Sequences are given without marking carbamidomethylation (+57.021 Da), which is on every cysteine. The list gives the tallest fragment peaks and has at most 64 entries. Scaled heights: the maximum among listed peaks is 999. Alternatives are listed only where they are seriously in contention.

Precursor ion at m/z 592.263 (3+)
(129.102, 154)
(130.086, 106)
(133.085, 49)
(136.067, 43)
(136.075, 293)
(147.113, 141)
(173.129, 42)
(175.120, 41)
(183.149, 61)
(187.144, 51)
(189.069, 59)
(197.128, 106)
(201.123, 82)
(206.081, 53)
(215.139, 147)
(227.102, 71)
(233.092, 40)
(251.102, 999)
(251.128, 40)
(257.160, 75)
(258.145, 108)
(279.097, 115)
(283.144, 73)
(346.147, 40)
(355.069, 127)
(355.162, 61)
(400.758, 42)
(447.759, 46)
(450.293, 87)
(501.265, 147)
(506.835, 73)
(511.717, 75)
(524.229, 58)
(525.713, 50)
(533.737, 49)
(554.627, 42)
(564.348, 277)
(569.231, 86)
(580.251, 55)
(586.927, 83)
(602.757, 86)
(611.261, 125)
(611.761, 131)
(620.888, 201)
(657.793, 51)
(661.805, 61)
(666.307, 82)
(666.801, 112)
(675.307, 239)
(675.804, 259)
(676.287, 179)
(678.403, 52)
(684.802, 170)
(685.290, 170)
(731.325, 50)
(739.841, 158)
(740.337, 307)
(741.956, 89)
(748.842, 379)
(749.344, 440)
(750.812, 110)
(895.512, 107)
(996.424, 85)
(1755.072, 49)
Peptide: DYFGLLFQDHPEQK + a calcium ion in place of two protons (+37.947 Da) (site open)
Conf.: weak, 40%
Not ruled out: something else (weak, 60%)
Ion assignments:
(129.102, 154) [y1-H2O]
(130.086, 106) [y1-NH3]
(133.085, 49) [?]
(136.067, 43) [?]
(136.075, 293) [Y immonium]
(147.113, 141) [y1]
(173.129, 42) [?]
(175.120, 41) [?]
(183.149, 61) [?]
(187.144, 51) [?]
(189.069, 59) [?]
(197.128, 106) [?]
(201.123, 82) [?]
(206.081, 53) [?]
(215.139, 147) [?]
(227.102, 71) [int PE]
(233.092, 40) [?]
(251.102, 999) [a2]
(251.128, 40) [?]
(257.160, 75) [y2-H2O]
(258.145, 108) [y2-NH3]
(279.097, 115) [b2]
(283.144, 73) [?]
(346.147, 40) [?]
(355.069, 127) [?]
(355.162, 61) [int PEQ]
(400.758, 42) [?]
(447.759, 46) [?]
(450.293, 87) [?]
(501.265, 147) [y4]
(506.835, 73) [?]
(511.717, 75) [?]
(524.229, 58) [?]
(525.713, 50) [?]
(533.737, 49) [?]
(554.627, 42) [?]
(564.348, 277) [?]
(569.231, 86) [?]
(580.251, 55) [?]
(586.927, 83) [?]
(602.757, 86) [?]
(611.261, 125) [?]
(611.761, 131) [?]
(620.888, 201) [?]
(657.793, 51) [?]
(661.805, 61) [?]
(666.307, 82) [y11-H2O²⁺]
(666.801, 112) [y11-NH3²⁺]
(675.307, 239) [y11²⁺]
(675.804, 259) [y11²⁺ 13C]
(676.287, 179) [?]
(678.403, 52) [?]
(684.802, 170) [?]
(685.290, 170) [?]
(731.325, 50) [?]
(739.841, 158) [y12-H2O²⁺]
(740.337, 307) [y12-NH3²⁺]
(741.956, 89) [?]
(748.842, 379) [y12²⁺]
(749.344, 440) [y12²⁺ 13C]
(750.812, 110) [b12²⁺]
(895.512, 107) [?]
(996.424, 85) [?]
(1755.072, 49) [?]

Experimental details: Taxon: Mus musculus. Sample conditions: material: retina; genotype: wild type; health: healthy; time: postnatal day 38; setting: dark rearing to postnatal day 28, then cyclic light rearing for 9 days; sex: female. The protease used was trypsin. Mass spectrometer Q Exactive, fragmentation HCD.